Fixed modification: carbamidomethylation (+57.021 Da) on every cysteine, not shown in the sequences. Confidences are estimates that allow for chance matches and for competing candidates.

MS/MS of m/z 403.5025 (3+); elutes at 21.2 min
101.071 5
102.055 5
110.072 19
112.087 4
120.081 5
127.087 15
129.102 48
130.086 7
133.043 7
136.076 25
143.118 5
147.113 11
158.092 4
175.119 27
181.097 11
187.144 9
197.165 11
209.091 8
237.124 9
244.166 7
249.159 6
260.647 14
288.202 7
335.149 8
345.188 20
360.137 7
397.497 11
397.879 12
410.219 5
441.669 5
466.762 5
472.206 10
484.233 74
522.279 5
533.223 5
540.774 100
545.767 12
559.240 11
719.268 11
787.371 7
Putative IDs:
#1 QPTYCSHCR - high
PTMs: only the fixed ones | Mass error: -0.5 ppm | Intensity explained: 28% | Cleavages seen: 6 of 8 | Precursor neutral mass: 1207.486 Da | Residues whose order the peaks leave open: Q1-T3
Fragment matches:
* 101.07 = a(1)
* 110.07 = imm(H)
* 112.09 = imm(R-NH3)
* 133.04 = imm(C(cam))
* 136.08 = imm(Y)
* 158.09 = y(1)-NH3
* 175.12 = y(1)
* 209.09 = b(2)-NH3
* 335.15 = y(2)
* 360.14 = y(5)++
* 397.50 = precursor-H2O+++
* 441.67 = y(6)++
* 472.21 = y(3)
* 559.24 = y(4)
* 719.27 = y(5)

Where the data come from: The biological material was derived from Mus musculus. Conditions of this sample: genotype: wild type; material: lung; extract: integral membrane fraction (carbonate-extracted); time: adult. Cleaved with trypsin.